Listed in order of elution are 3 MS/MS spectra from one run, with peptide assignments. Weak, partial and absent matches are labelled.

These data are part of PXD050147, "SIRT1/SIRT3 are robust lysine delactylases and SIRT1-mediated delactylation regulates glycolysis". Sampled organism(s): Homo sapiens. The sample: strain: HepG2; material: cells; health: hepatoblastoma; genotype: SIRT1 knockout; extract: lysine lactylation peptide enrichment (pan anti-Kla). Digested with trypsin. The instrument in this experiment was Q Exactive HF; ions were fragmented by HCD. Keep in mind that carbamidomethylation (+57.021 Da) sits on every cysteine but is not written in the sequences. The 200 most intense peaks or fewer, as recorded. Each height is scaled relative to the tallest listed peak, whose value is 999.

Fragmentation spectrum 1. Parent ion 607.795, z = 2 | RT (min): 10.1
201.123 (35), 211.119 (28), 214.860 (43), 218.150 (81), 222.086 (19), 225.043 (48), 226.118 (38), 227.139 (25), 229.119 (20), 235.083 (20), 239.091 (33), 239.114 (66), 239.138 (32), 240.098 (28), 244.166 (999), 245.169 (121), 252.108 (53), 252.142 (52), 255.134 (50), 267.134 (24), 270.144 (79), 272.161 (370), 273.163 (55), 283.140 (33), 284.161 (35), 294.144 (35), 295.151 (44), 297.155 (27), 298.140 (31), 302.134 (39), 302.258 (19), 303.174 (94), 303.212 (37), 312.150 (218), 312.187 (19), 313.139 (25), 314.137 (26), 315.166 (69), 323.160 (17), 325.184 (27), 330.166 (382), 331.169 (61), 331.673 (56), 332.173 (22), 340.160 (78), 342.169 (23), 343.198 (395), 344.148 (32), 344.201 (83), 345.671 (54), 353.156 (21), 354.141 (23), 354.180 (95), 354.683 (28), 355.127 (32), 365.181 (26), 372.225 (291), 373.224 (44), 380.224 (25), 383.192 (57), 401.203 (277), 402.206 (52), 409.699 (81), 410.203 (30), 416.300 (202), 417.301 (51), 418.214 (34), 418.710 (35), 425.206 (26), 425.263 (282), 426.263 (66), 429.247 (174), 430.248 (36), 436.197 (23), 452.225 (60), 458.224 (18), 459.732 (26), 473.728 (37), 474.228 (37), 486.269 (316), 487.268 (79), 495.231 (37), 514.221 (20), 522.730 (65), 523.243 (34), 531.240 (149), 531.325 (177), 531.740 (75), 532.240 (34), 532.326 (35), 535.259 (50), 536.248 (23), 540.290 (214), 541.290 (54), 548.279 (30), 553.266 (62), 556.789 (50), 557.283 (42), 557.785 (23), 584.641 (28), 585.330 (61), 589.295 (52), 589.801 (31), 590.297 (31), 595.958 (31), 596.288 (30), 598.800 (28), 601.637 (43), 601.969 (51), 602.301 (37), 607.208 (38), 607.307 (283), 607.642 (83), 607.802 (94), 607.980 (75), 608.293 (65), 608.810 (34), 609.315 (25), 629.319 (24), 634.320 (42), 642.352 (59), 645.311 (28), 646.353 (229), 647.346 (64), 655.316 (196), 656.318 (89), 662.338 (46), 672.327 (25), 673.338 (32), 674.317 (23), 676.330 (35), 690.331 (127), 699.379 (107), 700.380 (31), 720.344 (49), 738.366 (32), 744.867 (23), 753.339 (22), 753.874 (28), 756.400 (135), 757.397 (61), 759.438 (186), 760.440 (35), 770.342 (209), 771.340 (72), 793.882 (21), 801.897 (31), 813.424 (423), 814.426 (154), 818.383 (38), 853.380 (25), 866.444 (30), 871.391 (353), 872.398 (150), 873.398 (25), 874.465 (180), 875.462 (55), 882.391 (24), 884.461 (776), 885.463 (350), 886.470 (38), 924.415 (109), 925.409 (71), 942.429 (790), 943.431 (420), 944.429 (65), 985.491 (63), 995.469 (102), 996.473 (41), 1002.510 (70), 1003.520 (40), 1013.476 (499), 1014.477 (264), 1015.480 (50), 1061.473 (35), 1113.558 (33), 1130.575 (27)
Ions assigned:
* 244.166 = a2
* 245.169 = a2 M+1
* 255.134 = b2-NH3
* 272.161 = b2
* 273.163 = b2 M+1
* 295.151 = y2-NH3
* 325.184 = b3-H2O
* 343.198 = b3
* 344.148 = int. DDL
* 344.201 = b3 M+1
* 425.263 = y3
* 426.263 = y3 M+1
* 436.197 = y7^2+
* 540.290 = y4
* 541.290 = y4 M+1
* 655.316 = y5
* 656.318 = y5 M+1
* 770.342 = y6
* 771.340 = y6 M+1
* 853.380 = y7-H2O
* 871.391 = y7
* 872.398 = y7 M+1
* 873.398 = y7 M+2
* 924.415 = y8-H2O
* 942.429 = y8
* 943.431 = y8 M+1
* 944.429 = y8 M+2
Plausible peptides:
1. K(lac)AATDDDLHR as its M+1 isotope (fairly high, 90%)
Monoisotopic mass: 1212.5735 Da | Source protein: Histone deacetylase complex subunit SAP130 (SAP130, Q9H0E3) | Observed mass: 1213.575 Da (M+1 peak)

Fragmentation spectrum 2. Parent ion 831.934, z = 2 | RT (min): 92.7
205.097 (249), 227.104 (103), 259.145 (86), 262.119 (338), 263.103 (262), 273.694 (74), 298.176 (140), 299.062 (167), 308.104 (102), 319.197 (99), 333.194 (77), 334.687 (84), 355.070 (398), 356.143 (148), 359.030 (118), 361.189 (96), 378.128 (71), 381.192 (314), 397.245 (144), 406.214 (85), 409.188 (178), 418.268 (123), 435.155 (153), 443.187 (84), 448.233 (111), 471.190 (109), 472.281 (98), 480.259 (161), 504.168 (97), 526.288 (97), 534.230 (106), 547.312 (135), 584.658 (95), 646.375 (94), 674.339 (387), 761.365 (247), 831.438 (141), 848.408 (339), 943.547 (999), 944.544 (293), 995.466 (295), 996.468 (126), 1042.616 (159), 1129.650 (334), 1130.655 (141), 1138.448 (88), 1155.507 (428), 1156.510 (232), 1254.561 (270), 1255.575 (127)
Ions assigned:
* 397.245 = int. VPK(lac)
* 418.268 = y4
* 435.155 = b4
* 472.281 = y8^2+
* 526.288 = int. PK(lac)VE
* 534.230 = b5
* 547.312 = y5
* 646.375 = y6
* 943.547 = y8
* 944.544 = y8 M+1
* 1042.616 = y9
* 1129.650 = y10
* 1130.655 = y10 M+1
Plausible peptides:
1. GDFDVSVPK(lac)VEGTLK (medium, 75%)
Observed mass: 1661.853 Da

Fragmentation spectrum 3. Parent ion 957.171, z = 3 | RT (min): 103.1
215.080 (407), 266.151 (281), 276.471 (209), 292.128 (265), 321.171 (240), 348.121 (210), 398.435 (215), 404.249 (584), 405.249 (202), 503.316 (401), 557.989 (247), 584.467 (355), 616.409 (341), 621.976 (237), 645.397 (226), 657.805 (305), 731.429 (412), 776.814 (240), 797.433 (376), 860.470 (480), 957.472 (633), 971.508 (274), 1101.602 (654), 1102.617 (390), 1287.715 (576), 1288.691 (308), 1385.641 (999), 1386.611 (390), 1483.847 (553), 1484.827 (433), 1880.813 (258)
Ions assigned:
* 404.249 = y4
* 405.249 = y4 M+1
* 503.316 = y5
* 616.409 = y6
* 657.805 = b10^2+
* 731.429 = y7
* 797.433 = b6
* 860.470 = y8
* 971.508 = y9-NH3
* 1101.602 = y10
* 1287.715 = y12
* 1385.641 = b11
* 1483.847 = y14
Plausible peptides:
1. KPEEIK(lac)QCNDAPVSVLQEDIVGSLK as its M+1 isotope (very low, 35%)
Observed mass: 2868.491 Da (M+1 peak)